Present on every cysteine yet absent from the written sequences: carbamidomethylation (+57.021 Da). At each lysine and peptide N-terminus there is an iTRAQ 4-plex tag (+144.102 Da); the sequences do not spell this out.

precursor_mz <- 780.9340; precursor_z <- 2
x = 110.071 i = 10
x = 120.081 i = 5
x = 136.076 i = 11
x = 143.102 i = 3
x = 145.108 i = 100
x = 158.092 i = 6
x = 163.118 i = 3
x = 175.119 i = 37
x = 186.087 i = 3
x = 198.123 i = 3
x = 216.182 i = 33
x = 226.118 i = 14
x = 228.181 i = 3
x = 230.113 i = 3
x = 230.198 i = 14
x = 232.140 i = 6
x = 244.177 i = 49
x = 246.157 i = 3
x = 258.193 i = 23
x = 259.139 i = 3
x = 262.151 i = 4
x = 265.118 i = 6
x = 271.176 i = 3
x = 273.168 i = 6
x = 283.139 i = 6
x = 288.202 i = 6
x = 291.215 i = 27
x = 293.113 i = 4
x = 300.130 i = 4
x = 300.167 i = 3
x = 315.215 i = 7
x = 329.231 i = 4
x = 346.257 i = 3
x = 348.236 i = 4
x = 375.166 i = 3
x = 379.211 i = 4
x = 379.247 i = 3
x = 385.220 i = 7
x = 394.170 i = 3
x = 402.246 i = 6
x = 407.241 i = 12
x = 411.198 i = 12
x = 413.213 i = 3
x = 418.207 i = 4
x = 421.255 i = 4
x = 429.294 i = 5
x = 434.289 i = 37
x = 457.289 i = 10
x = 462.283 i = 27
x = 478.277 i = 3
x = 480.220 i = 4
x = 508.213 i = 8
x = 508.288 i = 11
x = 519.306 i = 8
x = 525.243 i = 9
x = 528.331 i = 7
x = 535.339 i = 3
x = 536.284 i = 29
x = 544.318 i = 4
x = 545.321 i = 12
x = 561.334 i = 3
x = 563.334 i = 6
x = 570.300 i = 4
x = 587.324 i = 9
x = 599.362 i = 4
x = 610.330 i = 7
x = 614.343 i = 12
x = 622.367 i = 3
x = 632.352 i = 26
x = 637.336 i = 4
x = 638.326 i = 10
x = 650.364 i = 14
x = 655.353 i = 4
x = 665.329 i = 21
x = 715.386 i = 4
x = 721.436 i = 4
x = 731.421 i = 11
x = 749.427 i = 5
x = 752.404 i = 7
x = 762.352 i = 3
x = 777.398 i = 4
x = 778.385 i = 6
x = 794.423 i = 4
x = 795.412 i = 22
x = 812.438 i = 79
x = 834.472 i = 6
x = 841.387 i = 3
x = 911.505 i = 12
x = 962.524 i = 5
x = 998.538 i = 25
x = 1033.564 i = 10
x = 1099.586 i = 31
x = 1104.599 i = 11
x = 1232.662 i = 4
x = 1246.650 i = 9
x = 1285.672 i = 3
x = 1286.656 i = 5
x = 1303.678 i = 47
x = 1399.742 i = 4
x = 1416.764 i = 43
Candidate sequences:
1. LGFTSVPQGQNLR	0.99
Mods: only the fixed ones | Theoretical neutral mass: 1559.8542 Da | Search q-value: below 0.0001 | From protein: Alpha-N-acetylgalactosaminide alpha-2,6-sialyltransferase 2 (St6galnac2, P70277) | Protein positions: 213-225 | Order not fixed by the main ion series: G9-Q10
Peak assignments:
- imm F, 120.081
- whole tag, 145.108
- y(1)-NH3, 158.092
- y(1), 175.119
- QG internal, 186.087
- PQ-CO internal, 198.123
- PQ internal, 226.118
- a(1), 230.198
- b(1), 258.193
- y(2)-NH3, 271.176
- PQG internal, 283.139
- y(2), 288.202
- GQN internal, 300.130
- b(2), 315.215
- y(3)-NH3, 385.220
- y(3), 402.246
- PQGQ internal, 411.198
- GQNL internal, 413.213
- a(3), 434.289
- b(3), 462.283
- PQGQN internal, 525.243
- a(4), 535.339
- b(4)-H2O, 545.321
- b(4), 563.334
- y(5)-NH3, 570.300
- y(5), 587.324
- a(5), 622.367
- b(5)-H2O, 632.352
- PQGQNL internal, 638.326
- b(5), 650.364
- y(6), 715.386
- a(6), 721.436
- b(6)-H2O, 731.421
- b(6), 749.427
- y(7)-NH3, 795.412
- y(7), 812.438
- y(8), 911.505
- y(9), 998.538
- y(10), 1099.586
- y(11), 1246.650
- y(12)-H2O, 1285.672
- y(12)-NH3, 1286.656
- y(12), 1303.678

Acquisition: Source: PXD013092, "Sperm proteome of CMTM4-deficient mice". The biological source of the sample is Mus musculus. The sample: material: sperm; itraq mix: Cmtm4 knockout and wild type. Protease for the digest: trypsin. Mass spectrometer: Q Exactive.